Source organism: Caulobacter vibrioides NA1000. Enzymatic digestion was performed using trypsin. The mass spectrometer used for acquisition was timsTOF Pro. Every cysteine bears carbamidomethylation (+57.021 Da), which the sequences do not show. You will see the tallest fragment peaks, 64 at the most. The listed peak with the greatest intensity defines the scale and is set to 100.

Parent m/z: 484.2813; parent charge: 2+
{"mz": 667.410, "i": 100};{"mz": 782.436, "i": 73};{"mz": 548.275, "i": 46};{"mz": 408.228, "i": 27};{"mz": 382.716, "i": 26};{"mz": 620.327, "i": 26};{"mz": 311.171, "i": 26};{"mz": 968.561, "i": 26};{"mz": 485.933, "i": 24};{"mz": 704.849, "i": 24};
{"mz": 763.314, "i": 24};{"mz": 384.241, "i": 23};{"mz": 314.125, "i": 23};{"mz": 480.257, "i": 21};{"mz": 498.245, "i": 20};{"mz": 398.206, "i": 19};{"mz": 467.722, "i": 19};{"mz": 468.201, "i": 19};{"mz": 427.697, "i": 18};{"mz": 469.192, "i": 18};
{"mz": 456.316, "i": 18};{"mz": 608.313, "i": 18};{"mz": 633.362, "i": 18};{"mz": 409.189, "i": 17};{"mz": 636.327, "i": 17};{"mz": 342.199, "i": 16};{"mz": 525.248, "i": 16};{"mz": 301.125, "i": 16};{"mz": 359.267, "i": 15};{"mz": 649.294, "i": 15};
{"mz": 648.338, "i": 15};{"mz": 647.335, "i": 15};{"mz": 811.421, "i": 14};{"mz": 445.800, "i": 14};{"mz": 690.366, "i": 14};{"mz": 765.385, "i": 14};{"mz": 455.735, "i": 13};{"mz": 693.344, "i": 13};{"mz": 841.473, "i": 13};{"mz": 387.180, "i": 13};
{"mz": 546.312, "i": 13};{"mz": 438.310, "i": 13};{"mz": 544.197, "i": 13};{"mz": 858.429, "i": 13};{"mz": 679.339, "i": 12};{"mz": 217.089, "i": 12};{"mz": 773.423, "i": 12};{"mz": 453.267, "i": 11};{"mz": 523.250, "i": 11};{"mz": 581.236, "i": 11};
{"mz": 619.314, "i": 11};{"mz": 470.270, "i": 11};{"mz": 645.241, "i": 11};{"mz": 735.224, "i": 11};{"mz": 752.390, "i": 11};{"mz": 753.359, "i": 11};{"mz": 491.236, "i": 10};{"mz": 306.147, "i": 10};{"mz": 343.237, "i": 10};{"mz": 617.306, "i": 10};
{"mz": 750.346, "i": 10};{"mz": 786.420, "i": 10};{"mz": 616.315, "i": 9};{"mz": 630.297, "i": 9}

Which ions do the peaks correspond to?
ion	m/z
y3	359.267
y4	456.316
y6	667.410
y7	782.436
b4	398.206
y4-H2O	438.310
y7-H2O 2+	382.716
b7-H2O	690.366
int NPV	311.171

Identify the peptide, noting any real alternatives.
GKDPNPVIK - 0.99

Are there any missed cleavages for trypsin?
The enzyme failed to cut after K2, giving a count of 1.

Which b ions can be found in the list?
b4.

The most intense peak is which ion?
The m/z 667.410 peak is y6, meaning the last 6 residues (PNPVIK), charge 1+.